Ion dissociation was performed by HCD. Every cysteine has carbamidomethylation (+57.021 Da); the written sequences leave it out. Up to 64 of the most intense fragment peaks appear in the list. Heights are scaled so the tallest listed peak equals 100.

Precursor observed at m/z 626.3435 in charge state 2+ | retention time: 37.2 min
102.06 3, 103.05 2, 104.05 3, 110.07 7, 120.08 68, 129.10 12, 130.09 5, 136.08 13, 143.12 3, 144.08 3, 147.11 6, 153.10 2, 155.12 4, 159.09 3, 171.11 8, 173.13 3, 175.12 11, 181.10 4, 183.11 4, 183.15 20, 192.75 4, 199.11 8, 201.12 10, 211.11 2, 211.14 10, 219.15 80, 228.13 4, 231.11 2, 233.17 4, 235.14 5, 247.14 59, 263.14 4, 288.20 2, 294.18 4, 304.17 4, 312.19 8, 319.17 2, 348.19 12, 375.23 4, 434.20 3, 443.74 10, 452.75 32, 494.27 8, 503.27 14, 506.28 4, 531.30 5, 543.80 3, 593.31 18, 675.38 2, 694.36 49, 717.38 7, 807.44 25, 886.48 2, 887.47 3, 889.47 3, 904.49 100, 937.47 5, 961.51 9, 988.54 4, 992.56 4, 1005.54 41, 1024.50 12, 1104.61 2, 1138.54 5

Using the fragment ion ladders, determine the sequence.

For the precursor at m/z 626.3435 in charge state 2+, the neutral mass is 1250.672 Da.

y series, C-terminal residue first, counted from water plus a proton (19.018):
y1 175.12: +156.10 = R
y2 288.20: +113.08 = L/I
y3 375.23: +87.03 = S
y4 506.28: +131.05 = M
y5 593.31: +87.03 = S
y6 694.36: +101.05 = T
y7 807.44: +113.08 = L/I
y8 904.49: +97.05 = P
y9 1005.54: +101.05 = T
y10 1104.61: +99.07 = V
From the last y ion to the intact peptide (MH+): 147.07 = F

The b series goes from the N-terminus, and its starting value is a proton (1.007):
b2 247.14: +246.13 = a gap that could be F + V
b3 348.19: +101.05 = T

The peptide matched here is FVTPLTSMSIR; its mass is calculated as 1250.669 Da. These steps cannot tell L from I.

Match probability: 99%
Ions assigned: 175.12 (y(1)) | 288.20 (y(2)) | 375.23 (y(3)) | 506.28 (y(4)) | 593.31 (y(5)) | 694.36 (y(6)) | 807.44 (y(7)) | 904.49 (y(8)) | 452.75 (y(8)^2) | 1005.54 (y(9)) | 503.27 (y(9)^2) | 1104.61 (y(10)) | 247.14 (b(2)) | 348.19 (b(3)) | 886.48 (y(8)-H2O) | 887.47 (y(8)-NH3) | 443.74 (y(8)-H2O^2) | 494.27 (y(9)-H2O^2) | 543.80 (y(10)-H2O^2) | 219.15 (a(2)) | 171.11 (int. TP-CO) | 173.13 (int. VT-CO) | 181.10 (int. TP-H2O) | 183.11 (int. VT-H2O) | 183.15 (int. PL-CO) | 199.11 (int. TP) | 201.12 (int. VT) | 211.14 (int. PL) | 294.18 (int. TPL-H2O) | 312.19 (int. TPL) | 104.05 (immonium M) | 120.08 (immonium F)